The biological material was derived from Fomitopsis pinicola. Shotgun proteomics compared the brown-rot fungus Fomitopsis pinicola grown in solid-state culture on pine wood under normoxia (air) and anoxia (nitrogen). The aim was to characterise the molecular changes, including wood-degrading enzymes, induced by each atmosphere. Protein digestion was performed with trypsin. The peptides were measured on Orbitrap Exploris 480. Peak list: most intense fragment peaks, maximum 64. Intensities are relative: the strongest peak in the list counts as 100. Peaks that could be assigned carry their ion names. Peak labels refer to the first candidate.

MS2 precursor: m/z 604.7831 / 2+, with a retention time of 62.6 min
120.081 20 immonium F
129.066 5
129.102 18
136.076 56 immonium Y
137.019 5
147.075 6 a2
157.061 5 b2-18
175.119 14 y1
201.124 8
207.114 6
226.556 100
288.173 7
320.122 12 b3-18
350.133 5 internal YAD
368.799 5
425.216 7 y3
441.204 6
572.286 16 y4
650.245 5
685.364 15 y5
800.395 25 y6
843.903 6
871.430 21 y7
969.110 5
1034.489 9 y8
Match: SSYADIFYSR (0.99)
Modifications: none | Formula: C55H77N13O18 | Backbone bonds with an ion: 7 of 9 | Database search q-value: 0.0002 | From protein: FAD dependent oxidoreductase domain-containing protein (FOMPIDRAFT_1143829, S8EC61) | Observed mass: 1207.552 Da